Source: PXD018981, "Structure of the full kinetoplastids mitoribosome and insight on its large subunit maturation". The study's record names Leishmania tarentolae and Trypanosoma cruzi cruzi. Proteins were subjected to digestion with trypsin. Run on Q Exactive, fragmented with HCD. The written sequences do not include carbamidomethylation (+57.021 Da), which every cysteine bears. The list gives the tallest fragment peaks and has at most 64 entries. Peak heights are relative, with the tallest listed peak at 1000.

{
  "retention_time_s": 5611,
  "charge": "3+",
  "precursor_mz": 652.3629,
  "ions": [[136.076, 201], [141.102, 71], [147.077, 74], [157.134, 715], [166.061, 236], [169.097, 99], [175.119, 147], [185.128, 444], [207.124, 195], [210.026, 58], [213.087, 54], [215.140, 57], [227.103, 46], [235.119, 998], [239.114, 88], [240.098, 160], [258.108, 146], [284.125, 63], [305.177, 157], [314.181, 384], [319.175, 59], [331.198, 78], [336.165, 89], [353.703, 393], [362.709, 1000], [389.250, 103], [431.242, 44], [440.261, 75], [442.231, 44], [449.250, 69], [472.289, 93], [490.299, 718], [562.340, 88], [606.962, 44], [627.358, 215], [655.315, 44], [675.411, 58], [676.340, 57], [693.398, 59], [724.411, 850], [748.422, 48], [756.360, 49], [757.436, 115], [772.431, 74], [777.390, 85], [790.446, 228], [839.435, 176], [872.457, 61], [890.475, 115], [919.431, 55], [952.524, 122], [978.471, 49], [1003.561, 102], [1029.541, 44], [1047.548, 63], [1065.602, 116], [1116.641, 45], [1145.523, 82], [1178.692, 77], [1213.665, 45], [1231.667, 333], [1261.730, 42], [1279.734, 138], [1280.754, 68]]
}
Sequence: ALEQPHTLLLDPHTTLR
Est. probability: 99%
Alternatives: none
Molecular formula: C87H143N25O26; Calculated mass: 1954.0636 Da; Matched intensity: 81%; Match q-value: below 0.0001; From protein: Uncharacterized protein (LtaPh_3120300, A0A640KQ07); Species: Leishmania tarentolae; Precursor neutral mass: 1954.067 Da; Order taken from the database: A1-L2, E3-Q4, P5-H6, T15-L16
Interpreted peaks: 362.709 -> y6^2+, 235.119 -> int PH, 724.411 -> y6, 490.299 -> y4, 157.134 -> a2, 185.128 -> b2, 353.703 -> y6-H2O^2+, 314.181 -> y5^2+, 1231.667 -> b11, 627.358 -> y5, 207.124 -> int PH-CO, 839.435 -> y7, 240.098 -> int EQ-H2O, 305.177 -> y5-H2O^2+, 175.119 -> y1, 258.108 -> int EQ, 1279.734 -> y11, 952.524 -> y8, 1065.602 -> y9, 890.475 -> b8, 757.436 -> y13^2+, 389.250 -> y3, 1003.561 -> b9, 472.289 -> y4-H2O, 336.165 -> int PHT, 239.114 -> int HT, 777.390 -> b7, 1178.692 -> y10, 449.250 -> int PHTL, 872.457 -> b8-H2O, 215.140 -> int TL, 676.340 -> b6, 213.087 -> int DP, 748.422 -> y13-H2O^2+, 1116.641 -> b10, 1213.665 -> b11-H2O, 442.231 -> b4, 1261.730 -> y11-H2O
Probable second peptide in the scan: APITFPDAPEYTNEAGHK, 3+, precursor 653.32. Ions: 169.097 -> b2, 655.315 -> y6, 756.360 -> y7, 919.431 -> y8, 1145.523 -> y10